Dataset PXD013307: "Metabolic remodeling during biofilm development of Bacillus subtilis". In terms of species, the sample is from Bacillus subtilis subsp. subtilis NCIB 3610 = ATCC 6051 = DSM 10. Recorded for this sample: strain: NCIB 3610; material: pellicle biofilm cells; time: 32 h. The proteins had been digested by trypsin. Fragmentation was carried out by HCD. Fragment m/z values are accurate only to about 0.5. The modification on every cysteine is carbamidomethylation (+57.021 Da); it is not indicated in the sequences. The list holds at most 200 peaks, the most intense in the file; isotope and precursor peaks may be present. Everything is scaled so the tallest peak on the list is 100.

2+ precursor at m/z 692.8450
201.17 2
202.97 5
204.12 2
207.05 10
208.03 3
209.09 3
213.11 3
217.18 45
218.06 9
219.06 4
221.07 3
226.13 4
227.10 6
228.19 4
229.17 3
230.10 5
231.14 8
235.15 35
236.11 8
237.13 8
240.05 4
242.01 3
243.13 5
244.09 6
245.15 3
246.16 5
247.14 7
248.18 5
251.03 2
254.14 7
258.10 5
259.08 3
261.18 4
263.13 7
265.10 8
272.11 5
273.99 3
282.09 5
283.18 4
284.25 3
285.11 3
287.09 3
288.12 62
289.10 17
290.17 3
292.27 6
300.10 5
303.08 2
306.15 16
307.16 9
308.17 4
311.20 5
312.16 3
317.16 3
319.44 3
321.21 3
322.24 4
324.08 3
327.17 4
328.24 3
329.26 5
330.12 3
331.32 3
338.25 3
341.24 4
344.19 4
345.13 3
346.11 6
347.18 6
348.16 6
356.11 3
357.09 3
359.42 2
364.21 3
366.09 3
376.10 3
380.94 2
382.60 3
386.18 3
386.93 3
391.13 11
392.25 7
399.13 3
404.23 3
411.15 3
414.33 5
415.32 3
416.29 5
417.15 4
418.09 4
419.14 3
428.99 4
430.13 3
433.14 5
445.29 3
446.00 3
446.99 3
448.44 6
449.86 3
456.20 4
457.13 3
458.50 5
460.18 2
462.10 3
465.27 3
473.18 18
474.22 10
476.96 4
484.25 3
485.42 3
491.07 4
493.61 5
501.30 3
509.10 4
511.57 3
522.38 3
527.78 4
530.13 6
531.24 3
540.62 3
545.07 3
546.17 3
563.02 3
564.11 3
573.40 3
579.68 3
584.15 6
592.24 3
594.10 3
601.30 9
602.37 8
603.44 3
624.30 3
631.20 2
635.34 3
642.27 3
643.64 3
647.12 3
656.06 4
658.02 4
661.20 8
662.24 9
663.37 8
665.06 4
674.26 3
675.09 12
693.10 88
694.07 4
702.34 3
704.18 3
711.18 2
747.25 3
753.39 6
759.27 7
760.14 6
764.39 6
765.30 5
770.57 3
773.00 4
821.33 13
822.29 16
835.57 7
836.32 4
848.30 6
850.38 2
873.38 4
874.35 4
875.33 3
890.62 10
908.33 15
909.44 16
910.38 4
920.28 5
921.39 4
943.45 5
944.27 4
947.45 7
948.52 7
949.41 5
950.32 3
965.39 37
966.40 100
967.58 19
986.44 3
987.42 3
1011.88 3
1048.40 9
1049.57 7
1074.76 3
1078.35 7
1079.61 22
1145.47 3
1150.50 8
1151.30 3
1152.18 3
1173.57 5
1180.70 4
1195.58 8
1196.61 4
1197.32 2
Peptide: FSAIGSGYQ(deam)GGLAR
Match confidence: leaning
Lower-ranked matches: FSAIGSGYQGGLAR isolated at M+1, doubtful
Deamidation and a 13C precursor both add about 1 Da.
Organism: Bacillus subtilis | Measured neutral mass: 1383.675 Da
Annotation (best match): y2 at 246.16; y4 at 416.29; y5 at 473.18; y8 at 822.29; y9 at 909.44; y10 at 966.40; y11 at 1079.61; y12 at 1150.50; b2 at 235.15; b3 at 306.15; b2-H2O at 217.18; b3-H2O at 288.12; a2 at 207.05; a4 at 391.13; y9 13C at 910.38; y10 13C at 967.58